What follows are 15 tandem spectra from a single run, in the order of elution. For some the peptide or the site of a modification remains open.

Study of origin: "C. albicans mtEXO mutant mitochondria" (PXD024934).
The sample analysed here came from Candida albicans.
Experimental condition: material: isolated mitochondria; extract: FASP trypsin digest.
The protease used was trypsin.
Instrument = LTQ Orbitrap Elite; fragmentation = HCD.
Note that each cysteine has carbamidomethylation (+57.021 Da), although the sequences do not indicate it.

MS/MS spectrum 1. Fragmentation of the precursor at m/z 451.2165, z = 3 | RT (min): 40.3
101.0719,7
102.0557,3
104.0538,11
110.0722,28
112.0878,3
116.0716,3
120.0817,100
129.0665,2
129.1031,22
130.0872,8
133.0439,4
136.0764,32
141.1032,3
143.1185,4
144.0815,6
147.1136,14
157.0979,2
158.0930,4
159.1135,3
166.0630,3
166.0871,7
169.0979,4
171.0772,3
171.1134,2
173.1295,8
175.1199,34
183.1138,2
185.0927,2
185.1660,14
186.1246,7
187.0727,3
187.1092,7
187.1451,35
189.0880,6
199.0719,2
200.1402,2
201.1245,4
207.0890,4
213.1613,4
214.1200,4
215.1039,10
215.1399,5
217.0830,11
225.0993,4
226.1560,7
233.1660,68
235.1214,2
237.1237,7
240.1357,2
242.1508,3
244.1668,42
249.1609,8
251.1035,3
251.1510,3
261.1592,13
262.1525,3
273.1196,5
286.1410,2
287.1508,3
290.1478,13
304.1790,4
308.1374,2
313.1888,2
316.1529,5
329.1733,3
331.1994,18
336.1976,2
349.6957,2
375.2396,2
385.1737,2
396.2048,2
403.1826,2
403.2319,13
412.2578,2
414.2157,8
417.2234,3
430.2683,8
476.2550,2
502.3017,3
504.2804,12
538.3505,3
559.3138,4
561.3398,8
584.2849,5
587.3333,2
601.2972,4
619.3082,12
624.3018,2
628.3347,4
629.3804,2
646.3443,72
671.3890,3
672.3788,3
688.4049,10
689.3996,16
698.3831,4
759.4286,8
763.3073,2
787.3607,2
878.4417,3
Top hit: YIHSTMDTIDR - probable
Intensity explained: 22%; Species: Candida albicans
Peaks accounted for: y1+ (175.1199), imm(Y) (136.0764), imm(H) (110.0722), y3+ (403.2319), y2+ (290.1478), y5+ (619.3082), y4+ (504.2804), imm(M) (104.0538), b3+ (414.2157), a2+ (249.1609), b5-H2O+ (584.2849), y2-NH3+ (273.1196), y1-NH3+ (158.0930), y5-H2O+ (601.2972), imm(R-NH3) (112.0878), b3-H2O+ (396.2048)

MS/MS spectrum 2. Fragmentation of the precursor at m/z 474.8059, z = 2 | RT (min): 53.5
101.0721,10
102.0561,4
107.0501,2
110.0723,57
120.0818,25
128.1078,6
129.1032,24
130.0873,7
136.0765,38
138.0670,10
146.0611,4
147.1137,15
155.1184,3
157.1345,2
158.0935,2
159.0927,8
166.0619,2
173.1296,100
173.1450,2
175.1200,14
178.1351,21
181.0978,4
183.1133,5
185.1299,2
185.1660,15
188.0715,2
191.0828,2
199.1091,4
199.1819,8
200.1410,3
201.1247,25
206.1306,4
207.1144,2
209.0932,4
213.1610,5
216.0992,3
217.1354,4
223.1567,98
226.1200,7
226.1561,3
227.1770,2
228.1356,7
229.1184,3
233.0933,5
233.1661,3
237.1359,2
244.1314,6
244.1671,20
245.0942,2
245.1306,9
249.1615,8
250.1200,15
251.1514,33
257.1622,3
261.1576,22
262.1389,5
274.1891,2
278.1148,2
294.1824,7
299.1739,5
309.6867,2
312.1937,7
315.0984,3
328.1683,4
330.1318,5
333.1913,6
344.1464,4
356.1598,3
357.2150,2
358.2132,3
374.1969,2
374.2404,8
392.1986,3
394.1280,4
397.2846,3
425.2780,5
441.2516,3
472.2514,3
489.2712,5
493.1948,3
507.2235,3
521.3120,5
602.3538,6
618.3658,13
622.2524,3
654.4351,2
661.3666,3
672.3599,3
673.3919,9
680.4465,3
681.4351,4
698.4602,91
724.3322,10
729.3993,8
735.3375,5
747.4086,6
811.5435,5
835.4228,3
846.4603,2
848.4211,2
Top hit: unassigned
Seems to contain ions of: VLLDDMNK/2 at m/z 474.25, with y1+ (147.1137), b2+ (213.1610), y2+ (261.1576), y3+ (392.1986), y4+ (507.2235), y5+ (622.2524), y6+ (735.3375), y7+ (848.4211)

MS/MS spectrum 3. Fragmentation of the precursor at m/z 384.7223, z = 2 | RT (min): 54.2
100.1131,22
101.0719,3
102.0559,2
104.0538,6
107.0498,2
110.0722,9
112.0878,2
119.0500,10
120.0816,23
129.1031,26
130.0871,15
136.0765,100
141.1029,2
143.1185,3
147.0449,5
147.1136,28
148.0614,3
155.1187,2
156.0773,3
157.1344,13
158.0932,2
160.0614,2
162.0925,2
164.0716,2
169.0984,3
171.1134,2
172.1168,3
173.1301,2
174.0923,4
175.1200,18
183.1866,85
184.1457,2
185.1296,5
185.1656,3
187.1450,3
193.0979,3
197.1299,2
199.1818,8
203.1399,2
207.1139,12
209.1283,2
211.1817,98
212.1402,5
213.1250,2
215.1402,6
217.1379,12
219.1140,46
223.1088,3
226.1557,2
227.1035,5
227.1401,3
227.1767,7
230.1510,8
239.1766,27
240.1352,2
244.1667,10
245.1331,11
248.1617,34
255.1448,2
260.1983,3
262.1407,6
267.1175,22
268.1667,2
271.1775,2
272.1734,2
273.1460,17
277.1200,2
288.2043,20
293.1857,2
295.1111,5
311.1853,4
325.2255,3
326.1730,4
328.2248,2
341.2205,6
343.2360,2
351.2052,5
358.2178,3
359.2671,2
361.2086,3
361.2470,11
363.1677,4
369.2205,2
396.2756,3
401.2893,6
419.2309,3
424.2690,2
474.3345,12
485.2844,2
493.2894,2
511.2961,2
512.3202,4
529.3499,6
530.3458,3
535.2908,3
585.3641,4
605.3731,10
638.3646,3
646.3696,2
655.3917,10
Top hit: unidentified

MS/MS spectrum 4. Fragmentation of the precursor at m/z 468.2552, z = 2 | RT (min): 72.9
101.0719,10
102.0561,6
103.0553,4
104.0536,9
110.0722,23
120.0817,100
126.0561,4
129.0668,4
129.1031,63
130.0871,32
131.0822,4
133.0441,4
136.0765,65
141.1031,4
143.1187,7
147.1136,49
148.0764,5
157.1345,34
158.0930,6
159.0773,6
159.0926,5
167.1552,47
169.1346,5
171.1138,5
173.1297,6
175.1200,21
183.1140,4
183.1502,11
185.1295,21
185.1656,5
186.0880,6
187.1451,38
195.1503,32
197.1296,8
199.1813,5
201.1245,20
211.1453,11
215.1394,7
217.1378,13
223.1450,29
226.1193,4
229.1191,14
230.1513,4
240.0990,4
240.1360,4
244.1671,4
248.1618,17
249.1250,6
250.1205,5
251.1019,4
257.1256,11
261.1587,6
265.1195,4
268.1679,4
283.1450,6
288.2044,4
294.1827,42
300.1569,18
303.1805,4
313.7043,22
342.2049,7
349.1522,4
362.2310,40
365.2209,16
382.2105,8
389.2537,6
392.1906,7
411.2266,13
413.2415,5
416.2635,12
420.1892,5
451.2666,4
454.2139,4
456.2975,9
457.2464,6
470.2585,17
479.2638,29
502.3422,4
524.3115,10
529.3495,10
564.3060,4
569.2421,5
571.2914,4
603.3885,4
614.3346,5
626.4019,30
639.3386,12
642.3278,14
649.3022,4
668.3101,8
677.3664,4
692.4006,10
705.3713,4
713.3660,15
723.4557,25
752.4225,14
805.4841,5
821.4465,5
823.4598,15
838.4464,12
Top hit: no confident match

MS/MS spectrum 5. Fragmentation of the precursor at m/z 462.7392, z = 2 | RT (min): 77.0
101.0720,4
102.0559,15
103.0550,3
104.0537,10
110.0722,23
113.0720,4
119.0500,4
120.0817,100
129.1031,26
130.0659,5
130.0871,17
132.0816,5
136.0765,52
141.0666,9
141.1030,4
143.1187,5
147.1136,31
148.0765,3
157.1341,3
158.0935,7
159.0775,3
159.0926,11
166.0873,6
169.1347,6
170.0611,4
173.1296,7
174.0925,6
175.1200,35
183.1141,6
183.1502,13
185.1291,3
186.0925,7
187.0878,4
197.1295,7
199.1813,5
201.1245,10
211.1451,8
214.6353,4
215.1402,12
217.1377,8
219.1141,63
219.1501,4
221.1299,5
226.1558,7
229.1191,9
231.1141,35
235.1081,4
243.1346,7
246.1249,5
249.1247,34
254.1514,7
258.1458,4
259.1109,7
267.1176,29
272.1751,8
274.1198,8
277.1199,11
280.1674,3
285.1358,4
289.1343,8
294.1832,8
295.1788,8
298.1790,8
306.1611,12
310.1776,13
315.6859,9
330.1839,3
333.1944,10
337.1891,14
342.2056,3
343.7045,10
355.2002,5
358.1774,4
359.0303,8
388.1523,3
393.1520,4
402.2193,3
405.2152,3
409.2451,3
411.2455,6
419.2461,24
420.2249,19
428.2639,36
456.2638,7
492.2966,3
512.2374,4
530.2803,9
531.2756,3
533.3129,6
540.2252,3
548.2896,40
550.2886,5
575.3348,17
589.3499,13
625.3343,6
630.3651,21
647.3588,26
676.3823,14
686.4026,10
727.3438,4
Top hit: EFVELMR as its M+1 isotope - probable
Intensity explained: 30%
Peaks accounted for: imm(F) (120.0817), y4+ (548.2896), y1+ (175.1200), a2+ (249.1247), y5+ (647.3588), y3+ (419.2461), a1+ (102.0559), y2+ (306.1611), b2+ (277.1199), imm(M) (104.0537), y4-H2O+ (530.2803), y2-NH3+ (289.1343), y1-NH3+ (158.0935), b2-H2O+ (259.1109), b3-H2O+ (358.1774), y3-NH3+ (402.2193), internal VEL (342.2056)

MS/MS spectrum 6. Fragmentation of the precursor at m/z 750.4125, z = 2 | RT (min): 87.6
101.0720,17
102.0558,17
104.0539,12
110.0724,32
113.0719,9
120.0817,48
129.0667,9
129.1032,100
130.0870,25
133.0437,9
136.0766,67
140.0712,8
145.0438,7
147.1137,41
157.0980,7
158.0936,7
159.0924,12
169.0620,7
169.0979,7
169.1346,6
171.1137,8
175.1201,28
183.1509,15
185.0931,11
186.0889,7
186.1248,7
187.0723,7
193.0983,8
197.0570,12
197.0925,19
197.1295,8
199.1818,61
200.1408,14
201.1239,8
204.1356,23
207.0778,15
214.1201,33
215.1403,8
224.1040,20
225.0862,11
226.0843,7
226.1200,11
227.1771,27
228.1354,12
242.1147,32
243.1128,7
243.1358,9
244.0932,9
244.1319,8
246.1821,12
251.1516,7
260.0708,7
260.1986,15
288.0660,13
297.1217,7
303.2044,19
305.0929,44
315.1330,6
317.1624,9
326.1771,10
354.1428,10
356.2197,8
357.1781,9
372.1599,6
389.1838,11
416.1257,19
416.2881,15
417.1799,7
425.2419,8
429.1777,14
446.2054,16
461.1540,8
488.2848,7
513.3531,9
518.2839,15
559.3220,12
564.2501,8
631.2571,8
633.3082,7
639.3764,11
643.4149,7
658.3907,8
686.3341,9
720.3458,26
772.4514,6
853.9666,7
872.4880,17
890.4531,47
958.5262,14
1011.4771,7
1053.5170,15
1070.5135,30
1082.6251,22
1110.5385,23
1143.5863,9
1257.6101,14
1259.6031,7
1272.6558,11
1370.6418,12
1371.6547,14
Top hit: unknown

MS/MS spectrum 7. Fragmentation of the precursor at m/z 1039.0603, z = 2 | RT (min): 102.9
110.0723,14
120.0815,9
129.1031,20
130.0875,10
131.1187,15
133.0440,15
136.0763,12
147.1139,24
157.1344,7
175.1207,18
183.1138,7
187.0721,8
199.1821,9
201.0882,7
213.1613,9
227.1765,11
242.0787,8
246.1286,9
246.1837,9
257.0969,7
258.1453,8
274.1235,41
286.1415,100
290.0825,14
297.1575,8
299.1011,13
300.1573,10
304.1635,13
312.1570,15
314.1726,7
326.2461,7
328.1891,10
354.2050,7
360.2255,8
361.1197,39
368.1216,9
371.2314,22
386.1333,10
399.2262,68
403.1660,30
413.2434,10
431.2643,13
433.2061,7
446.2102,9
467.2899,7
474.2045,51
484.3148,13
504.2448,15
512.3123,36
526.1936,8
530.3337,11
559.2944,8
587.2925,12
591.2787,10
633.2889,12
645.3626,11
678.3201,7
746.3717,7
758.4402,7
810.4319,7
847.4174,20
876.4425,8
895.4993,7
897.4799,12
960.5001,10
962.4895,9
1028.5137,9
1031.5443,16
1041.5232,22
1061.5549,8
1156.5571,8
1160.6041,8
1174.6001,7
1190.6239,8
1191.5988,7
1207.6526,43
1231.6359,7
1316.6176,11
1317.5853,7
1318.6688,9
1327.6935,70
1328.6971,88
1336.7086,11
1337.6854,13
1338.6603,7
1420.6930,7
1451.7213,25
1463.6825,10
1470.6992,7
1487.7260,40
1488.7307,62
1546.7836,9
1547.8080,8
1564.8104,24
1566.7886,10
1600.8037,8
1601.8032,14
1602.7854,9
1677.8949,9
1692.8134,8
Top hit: none found

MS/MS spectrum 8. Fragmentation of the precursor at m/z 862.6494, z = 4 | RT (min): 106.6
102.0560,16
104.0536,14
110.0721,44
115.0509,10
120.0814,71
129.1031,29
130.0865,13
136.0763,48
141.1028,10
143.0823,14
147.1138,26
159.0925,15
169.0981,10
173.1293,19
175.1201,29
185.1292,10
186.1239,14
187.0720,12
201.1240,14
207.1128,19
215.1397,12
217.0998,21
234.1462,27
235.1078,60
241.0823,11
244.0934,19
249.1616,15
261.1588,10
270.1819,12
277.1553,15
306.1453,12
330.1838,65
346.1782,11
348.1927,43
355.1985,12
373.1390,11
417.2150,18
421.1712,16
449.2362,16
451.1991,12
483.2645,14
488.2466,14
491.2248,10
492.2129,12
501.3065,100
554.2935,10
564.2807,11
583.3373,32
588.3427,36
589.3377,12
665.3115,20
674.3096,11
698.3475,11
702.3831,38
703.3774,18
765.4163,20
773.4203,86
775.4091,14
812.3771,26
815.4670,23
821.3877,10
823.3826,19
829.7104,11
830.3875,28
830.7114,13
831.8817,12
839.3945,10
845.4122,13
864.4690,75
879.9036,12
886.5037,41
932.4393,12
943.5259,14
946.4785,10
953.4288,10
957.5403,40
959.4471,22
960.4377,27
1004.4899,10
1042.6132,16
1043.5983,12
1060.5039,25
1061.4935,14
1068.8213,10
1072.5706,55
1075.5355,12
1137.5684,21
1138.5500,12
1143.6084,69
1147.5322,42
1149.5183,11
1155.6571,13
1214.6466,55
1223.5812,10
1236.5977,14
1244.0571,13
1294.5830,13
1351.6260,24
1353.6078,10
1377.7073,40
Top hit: not identified
Seems to contain ions of: FSIYAADAIANSPGLSK/2 at m/z 862.95, with y1+ (147.1138), y2+ (234.1462), b2+ (235.1078), b3+ (348.1927), y5+ (501.3065), y7+ (702.3831), y8+ (773.4203), b8+ (839.3945), y9+ (886.5037), y10+ (957.5403), y11+ (1072.5706), y14+ (1377.7073)

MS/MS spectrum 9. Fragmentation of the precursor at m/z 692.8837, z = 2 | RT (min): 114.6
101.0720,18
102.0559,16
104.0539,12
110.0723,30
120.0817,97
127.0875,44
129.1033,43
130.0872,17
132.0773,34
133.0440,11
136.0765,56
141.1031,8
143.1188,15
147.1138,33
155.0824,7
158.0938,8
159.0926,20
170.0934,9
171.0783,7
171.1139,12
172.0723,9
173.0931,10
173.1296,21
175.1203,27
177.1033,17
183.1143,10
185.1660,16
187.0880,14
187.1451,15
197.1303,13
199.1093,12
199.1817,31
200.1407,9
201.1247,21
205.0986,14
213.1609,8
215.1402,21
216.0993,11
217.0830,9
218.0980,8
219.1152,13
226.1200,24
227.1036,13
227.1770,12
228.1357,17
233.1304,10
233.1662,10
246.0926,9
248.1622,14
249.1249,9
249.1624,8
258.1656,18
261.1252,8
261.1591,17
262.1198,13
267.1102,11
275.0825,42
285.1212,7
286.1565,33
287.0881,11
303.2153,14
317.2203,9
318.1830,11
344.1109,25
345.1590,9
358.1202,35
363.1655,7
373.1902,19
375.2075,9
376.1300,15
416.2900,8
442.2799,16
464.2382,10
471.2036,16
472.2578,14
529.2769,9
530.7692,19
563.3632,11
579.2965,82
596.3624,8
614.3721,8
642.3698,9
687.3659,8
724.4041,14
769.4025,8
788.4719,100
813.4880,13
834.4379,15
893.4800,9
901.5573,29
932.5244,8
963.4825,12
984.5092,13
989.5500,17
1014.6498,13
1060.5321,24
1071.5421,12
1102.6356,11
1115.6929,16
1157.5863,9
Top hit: unidentified

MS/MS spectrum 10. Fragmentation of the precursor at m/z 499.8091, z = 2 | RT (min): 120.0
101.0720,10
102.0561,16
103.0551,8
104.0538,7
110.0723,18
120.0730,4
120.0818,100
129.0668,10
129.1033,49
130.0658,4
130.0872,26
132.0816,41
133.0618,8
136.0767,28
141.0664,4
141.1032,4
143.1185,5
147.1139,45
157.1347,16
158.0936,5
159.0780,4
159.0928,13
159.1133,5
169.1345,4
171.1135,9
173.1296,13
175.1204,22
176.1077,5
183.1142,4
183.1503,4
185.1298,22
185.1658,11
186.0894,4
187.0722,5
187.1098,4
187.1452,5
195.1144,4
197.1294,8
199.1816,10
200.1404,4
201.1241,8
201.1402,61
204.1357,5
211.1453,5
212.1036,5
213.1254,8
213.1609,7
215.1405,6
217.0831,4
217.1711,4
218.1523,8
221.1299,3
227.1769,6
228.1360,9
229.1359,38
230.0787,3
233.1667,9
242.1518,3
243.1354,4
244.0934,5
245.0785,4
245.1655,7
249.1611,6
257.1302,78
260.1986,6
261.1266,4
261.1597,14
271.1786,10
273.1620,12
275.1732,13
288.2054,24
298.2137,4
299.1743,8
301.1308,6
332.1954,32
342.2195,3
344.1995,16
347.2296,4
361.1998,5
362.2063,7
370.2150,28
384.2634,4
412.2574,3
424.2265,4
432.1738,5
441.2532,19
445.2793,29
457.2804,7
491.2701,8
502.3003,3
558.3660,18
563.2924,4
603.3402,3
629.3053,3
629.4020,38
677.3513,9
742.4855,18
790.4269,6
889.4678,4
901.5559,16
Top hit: unidentified

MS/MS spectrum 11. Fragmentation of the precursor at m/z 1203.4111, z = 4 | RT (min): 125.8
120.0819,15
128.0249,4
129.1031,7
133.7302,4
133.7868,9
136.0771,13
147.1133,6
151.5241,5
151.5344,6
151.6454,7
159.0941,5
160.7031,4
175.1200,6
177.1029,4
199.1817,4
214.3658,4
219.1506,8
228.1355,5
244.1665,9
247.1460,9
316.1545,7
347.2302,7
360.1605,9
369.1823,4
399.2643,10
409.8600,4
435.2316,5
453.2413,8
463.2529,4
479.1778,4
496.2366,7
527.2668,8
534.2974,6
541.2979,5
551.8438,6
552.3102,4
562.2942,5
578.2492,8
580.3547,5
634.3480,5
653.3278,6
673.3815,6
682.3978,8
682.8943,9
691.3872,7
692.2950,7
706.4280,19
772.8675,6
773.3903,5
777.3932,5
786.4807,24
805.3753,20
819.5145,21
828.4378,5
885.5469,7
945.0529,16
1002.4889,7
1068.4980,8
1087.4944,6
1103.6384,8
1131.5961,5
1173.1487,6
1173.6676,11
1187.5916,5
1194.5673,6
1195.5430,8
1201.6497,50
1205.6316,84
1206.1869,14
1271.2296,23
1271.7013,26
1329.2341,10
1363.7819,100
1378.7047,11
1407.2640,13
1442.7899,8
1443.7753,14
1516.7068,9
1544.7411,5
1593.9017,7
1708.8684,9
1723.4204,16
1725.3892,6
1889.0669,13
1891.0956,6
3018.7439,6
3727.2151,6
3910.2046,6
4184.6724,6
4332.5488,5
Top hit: unassigned

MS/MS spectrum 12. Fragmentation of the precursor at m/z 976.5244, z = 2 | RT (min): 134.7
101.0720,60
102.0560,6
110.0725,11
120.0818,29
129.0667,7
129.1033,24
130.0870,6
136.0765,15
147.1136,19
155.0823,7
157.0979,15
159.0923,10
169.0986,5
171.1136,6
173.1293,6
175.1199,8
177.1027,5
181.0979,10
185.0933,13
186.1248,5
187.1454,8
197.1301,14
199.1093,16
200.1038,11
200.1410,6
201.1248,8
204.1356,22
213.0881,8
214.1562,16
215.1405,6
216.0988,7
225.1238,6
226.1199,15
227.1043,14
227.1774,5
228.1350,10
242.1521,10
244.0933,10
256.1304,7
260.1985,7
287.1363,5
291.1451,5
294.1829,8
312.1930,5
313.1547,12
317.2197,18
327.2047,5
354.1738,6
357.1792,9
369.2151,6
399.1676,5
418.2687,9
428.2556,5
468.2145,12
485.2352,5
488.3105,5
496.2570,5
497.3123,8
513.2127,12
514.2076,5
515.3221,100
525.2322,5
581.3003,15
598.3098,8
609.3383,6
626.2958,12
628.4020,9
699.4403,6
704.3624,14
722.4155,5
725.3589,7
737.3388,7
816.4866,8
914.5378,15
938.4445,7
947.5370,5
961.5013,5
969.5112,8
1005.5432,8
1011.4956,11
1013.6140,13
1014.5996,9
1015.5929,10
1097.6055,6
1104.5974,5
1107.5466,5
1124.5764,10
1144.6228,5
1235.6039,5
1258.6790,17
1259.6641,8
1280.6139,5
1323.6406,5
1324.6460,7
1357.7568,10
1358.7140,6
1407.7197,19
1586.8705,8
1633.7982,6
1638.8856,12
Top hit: not identified
Seems to contain ions of: SPQPDWNIVSQAIPTLGK/2 at m/z 976.02, with y1+ (147.1136), b2+ (185.0933), y2+ (204.1356), y3+ (317.2197), y4+ (418.2687), y5+ (515.3221), b5+ (525.2322), y6+ (628.4020), y7+ (699.4403), b12+ (1323.6406), y15+ (1638.8856)

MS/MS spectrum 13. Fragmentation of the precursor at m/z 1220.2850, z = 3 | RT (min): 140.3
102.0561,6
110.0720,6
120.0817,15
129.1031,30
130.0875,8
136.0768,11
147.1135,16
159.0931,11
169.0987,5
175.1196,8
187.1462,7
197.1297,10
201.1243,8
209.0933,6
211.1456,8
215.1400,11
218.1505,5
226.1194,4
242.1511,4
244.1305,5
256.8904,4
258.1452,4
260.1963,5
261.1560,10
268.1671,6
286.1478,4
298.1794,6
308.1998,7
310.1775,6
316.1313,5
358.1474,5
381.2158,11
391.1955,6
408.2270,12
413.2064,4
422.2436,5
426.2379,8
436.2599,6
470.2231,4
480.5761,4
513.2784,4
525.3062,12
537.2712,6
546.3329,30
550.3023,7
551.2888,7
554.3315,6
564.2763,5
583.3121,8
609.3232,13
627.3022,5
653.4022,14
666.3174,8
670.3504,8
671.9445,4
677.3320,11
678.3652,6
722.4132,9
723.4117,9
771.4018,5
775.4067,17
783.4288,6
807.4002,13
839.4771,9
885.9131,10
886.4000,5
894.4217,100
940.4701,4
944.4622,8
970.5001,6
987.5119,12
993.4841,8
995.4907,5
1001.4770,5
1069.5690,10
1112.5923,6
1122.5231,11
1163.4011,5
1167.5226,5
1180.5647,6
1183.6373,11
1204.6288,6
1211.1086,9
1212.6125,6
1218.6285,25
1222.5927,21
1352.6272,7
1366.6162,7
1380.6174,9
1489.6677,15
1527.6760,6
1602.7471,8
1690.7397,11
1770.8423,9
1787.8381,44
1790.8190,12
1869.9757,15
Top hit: not identified

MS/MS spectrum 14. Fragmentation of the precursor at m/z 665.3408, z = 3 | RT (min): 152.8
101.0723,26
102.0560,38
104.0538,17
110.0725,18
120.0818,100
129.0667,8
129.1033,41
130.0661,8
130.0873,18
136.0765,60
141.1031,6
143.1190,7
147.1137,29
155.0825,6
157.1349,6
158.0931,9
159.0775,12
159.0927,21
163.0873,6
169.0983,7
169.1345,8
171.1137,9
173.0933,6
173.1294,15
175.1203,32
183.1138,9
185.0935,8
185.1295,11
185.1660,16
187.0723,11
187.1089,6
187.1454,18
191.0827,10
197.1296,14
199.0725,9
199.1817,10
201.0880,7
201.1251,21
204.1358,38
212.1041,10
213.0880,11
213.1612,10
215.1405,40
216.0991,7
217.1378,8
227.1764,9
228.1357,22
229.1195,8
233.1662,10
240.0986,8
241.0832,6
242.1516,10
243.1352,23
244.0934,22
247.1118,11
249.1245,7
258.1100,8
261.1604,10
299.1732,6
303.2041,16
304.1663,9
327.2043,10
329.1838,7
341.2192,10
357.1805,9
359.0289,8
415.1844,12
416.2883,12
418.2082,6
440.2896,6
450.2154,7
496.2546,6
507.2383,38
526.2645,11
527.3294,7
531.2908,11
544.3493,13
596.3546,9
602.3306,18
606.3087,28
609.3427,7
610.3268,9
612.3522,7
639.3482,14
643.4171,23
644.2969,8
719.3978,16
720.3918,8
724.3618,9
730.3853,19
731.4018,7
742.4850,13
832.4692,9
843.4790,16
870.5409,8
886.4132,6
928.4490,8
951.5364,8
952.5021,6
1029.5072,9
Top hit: unknown

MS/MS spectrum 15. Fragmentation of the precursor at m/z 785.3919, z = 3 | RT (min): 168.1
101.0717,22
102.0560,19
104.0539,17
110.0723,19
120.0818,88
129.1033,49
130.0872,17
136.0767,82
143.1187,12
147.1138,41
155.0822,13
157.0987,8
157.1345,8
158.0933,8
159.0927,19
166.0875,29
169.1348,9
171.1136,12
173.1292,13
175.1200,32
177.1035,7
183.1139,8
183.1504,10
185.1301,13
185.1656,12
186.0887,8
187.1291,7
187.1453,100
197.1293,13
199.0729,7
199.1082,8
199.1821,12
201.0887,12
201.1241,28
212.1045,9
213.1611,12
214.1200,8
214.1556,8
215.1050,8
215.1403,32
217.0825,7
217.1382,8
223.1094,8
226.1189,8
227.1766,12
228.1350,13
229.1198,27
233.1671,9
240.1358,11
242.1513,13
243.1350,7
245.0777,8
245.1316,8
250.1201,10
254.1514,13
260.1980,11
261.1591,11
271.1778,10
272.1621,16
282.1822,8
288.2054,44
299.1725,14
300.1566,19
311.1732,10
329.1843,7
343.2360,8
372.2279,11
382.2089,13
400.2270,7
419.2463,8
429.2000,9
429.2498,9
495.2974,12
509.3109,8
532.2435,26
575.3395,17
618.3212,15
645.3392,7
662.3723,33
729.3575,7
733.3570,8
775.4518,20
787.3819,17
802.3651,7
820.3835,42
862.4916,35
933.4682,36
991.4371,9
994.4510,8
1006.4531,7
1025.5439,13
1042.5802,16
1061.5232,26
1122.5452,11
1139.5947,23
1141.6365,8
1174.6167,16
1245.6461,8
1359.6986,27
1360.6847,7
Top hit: no confident match
Seems to contain ions of: TIGVGVVSAEDALNYSLSGVMLR/3 at m/z 784.42, with y1+ (175.1200), b2+ (215.1403), b3+ (272.1621), y2+ (288.2054), y3+ (419.2463), y7+ (775.4518), y9+ (1025.5439), y10+ (1139.5947)